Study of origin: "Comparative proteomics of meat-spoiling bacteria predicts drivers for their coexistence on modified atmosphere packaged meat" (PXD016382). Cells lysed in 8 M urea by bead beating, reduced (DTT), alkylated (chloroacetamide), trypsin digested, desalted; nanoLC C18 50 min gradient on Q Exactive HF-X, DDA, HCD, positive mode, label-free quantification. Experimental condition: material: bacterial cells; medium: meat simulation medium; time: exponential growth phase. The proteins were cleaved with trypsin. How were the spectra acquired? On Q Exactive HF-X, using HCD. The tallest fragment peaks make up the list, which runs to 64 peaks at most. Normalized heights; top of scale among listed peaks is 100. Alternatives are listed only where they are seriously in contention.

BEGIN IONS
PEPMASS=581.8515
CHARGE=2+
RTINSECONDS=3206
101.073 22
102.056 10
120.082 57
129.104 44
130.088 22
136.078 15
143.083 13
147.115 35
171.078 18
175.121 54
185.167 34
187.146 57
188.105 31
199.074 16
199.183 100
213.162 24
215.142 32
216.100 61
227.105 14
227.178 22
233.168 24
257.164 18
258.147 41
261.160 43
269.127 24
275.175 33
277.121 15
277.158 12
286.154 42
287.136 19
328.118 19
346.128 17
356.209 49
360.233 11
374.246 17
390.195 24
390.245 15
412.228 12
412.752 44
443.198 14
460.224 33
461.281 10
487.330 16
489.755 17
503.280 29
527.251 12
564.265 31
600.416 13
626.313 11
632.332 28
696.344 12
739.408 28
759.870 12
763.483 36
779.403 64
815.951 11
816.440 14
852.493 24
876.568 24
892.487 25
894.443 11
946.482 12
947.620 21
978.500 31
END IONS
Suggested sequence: NTAIYLLINK
Match confidence: very high, 99%
Theoretical neutral mass: 1161.6758 Da | Error: +10.9 ppm | Cleavages seen: 8 of 9 | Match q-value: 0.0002 | Neutral mass: 1161.688 Da
Annotation: 216.100 -> b2, 129.104 -> y1-H2O, 261.160 -> y2, 763.483 -> y6, 147.115 -> y1, 188.105 -> a2, 269.127 -> b3-H2O, 876.568 -> y7, 130.088 -> y1-NH3, 287.136 -> b3, 374.246 -> y3, 487.330 -> y4, 199.074 -> b2-NH3, 136.078 -> Y immonium, 390.245 -> int(IYL), 600.416 -> y5, 461.281 -> int(AIYL)
Likely also present: IPEGKDVLLFELDQK (3+, m/z 582.00): 275.175 -> y2, 632.332 -> y5, 739.408 -> b7, 779.403 -> y6, 852.493 -> b8, 892.487 -> y7